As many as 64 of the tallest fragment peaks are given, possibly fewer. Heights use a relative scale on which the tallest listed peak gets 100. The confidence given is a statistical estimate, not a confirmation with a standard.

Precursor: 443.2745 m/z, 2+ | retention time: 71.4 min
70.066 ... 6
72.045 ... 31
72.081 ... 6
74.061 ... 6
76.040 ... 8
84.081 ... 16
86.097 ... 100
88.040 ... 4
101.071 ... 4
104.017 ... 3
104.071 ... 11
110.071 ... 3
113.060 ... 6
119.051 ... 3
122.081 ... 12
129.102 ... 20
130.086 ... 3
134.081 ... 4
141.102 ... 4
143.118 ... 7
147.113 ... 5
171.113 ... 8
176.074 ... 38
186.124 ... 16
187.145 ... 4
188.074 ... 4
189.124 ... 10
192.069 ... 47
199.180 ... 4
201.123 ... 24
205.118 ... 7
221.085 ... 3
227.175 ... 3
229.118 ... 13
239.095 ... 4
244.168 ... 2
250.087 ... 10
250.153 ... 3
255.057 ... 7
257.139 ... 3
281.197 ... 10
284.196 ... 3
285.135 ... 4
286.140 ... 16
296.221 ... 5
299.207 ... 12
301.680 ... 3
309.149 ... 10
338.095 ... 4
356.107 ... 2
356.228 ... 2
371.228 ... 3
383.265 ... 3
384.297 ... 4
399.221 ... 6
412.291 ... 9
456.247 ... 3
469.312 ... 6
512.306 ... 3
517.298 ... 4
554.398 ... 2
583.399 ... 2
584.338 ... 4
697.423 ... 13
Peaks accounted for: y1 76.040 | y2 189.124 | b2 186.124 | b3 299.207 | b4 412.291 | b5 469.312 | b7 697.423 | y2-18 171.113 | y3-18 286.140 | y4-18 399.221 | y5-18 456.247 | b3-18 281.197 | a4 384.297 | internal IIG 284.196 | K-17 immonium 84.081 | L/I immonium 86.097 | D immonium 88.040
Interpretation: GKIIGIDLG
Confidence in the match: high
Mods: none; Elemental formula: C40H72N10O12; Mass error: +1.5 ppm; Intensity explained: 40%; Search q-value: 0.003; Source protein: Chaperone protein DnaK (dnaK, A0A2Z6AVA5); Residues: 2-10; Organism: Desulfovibrio ferrophilus

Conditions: Sample species: Desulfovibrio ferrophilus. Experimental condition: strain: IS5; material: whole cells. Enzyme used for proteolysis: trypsin. Source instrument: Q Exactive HF.